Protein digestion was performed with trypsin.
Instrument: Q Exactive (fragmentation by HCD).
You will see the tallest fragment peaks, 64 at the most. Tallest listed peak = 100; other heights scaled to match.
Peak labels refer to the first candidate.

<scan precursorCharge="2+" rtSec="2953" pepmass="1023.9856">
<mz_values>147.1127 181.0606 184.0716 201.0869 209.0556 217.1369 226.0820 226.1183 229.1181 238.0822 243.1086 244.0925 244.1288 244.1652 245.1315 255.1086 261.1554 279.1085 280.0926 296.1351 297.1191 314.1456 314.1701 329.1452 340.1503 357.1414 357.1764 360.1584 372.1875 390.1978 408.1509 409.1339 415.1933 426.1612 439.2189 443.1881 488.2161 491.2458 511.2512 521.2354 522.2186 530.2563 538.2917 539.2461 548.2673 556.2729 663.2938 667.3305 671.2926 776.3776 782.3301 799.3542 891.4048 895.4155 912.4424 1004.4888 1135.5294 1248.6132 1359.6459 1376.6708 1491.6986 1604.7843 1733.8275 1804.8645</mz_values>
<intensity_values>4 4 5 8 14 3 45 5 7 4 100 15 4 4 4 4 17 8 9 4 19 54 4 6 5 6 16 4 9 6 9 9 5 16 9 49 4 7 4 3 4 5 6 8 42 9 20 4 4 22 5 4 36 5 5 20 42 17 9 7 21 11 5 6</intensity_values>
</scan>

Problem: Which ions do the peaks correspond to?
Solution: y1 = 147.1127, internal AE = 201.0869, internal IM-CO = 217.1369, b2-NH3 = 226.0820, internal ID = 229.1181, b2 = 243.1086, internal DQ = 244.0925, y2-NH3 = 244.1288, internal IM = 245.1315, y2 = 261.1554, b3-H2O = 296.1351, b3-NH3 = 297.1191, b3 = 314.1456, internal AEI = 314.1701, internal QAE = 329.1452, internal IDQ = 357.1764, internal MID = 360.1584, y3-H2O = 372.1875, y3 = 390.1978, a4 = 415.1933, b4-NH3 = 426.1612, b4 = 443.1881, internal DQIM = 488.2161, y4 = 491.2458, y5-H2O = 530.2563, b5-NH3 = 539.2461, y5 = 548.2673, b5 = 556.2729, y6 = 663.2938, b6 = 671.2926, y7 = 776.3776, b7-NH3 = 782.3301, b7 = 799.3542, y8 = 891.4048, b8-NH3 = 895.4155, b8 = 912.4424, y9 = 1004.4888, y10 = 1135.5294, y11 = 1248.6132, y12-NH3 = 1359.6459, y12 = 1376.6708, y13 = 1491.6986, y14 = 1604.7843, y15 = 1733.8275, y16 = 1804.8645

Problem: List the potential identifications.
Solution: NQAEIDQIMIDLDGTENK - 0.99

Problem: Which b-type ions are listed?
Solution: b2, b3, b4, b5, b6, b7 and b8.

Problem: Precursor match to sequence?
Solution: With a calculated m/z of 1023.9861, the error comes to -0.4 ppm.

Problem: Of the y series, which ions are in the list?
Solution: y1, y2, y3, y4, y5, y6, y7, y8, y9, y10, y11, y12, y13, y14, y15 and y16.